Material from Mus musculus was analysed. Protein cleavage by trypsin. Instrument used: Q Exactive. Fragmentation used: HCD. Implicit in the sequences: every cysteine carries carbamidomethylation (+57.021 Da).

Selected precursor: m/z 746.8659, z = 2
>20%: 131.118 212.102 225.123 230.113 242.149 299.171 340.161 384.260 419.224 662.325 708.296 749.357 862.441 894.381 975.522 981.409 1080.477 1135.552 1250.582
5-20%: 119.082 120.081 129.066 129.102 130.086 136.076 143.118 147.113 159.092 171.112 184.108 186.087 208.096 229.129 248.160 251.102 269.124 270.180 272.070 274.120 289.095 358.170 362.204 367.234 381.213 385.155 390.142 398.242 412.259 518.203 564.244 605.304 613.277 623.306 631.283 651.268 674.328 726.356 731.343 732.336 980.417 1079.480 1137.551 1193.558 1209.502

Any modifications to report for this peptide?
No modifications to list.

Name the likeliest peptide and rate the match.
AGTQCLISGWGNTK
Confidence: confident, 99%

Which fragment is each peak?
| m/z | ion |
|---|---|
| 129.066 | b2 |
| 129.102 | y1-H2O |
| 130.086 | y1-NH3 |
| 147.113 | y1 |
| 159.092 | immonium W |
| 212.102 | b3-H2O |
| 230.113 | b3 |
| 248.160 | y2 |
| 274.120 | int CL |
| 289.095 | int QC |
| 340.161 | b4-H2O |
| 358.170 | b4 |
| 362.204 | y3 |
| 390.142 | int TQC |
| 419.224 | y4 |
| 518.203 | b5 |
| 605.304 | y5 |
| 613.277 | b6-H2O |
| 623.306 | y11-H2O^2 |
| 631.283 | b6 |
| 662.325 | y6 |
| 674.328 | y12-NH3^2 |
| 726.356 | b7-H2O |
| 731.343 | y7-H2O |
| 732.336 | y7-NH3 |
| 749.357 | y7 |
| 862.441 | y8 |
| 975.522 | y9 |
| 1135.552 | y10 |

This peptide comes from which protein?
Serine protease 1 (PRSS1, P00760, Bos taurus), residues 135 to 148.

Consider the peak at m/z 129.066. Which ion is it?
Assignment for m/z 129.066: b2, i.e. the first 2 residues (AG), charge 1+.

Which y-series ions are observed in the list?
y1, y2, y3, y4, y5, y6, y7, y8, y9 and y10.